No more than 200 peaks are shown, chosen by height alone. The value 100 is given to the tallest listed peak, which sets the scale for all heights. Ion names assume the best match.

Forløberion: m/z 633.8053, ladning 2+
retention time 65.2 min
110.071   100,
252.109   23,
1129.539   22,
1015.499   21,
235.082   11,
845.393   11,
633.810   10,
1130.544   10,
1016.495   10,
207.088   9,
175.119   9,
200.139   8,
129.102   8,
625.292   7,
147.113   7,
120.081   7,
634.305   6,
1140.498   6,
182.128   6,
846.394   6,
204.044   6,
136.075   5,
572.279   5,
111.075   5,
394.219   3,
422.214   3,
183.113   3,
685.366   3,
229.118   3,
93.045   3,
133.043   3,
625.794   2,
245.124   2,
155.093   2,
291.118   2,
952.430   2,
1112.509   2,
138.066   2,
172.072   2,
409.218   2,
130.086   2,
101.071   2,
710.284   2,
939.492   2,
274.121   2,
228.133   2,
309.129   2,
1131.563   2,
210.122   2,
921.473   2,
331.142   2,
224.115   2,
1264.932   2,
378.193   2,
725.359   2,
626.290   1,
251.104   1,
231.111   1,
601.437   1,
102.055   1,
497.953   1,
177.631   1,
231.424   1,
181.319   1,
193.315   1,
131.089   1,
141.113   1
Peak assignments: 110.071 = imm H | 252.109 = b2 | 1129.539 = y9 | 1015.499 = y8 | 235.082 = b2-NH3 | 845.393 = y6 | 1130.544 = y9+i | 1016.495 = y8+i | 175.119 = y1 | 625.292 = precursor-NH3(2+) | 120.081 = imm F | 846.394 = y6+i | 136.075 = imm Y | 572.279 = y4 | 111.075 = imm H+i | 394.219 = a4 | 422.214 = b4 | 685.366 = y5 | 133.043 = imm C(cam) | 625.794 = precursor-NH3(2+)+i | 245.124 = y2-NH3 | 291.118 = b3-H2O | 1112.509 = y9-NH3 | 172.072 = int. NG | 409.218 = y3 | 274.121 = int. IC(cam) | 309.129 = b3 | 331.142 = int. GIC(cam) | 224.115 = a2 | 626.290 = precursor-NH3(2+)+2i
Plausible peptides:
- HNGIC(cam)IYFSR 99%
Modified residues: carbamidomethylation on C5 | Molecular formula: C56H83N17O15S | Calculated mass: 1265.5975 Da | Precursor mass error: -1.2 ppm | Bond coverage: 8 of 9 | Source protein: Nuclear pore complex protein Nup155 (NUP155, O75694) | Protein positions: 663-672 | Taxon: Homo sapiens | Order not fixed by the main ion series: F8-S9

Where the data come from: The sample was obtained from Homo sapiens. Conditions of this sample: material: cultured cells; fraction: HILIC fraction 13. Peptides were generated by digestion with trypsin. Method used for fragmentation: HCD.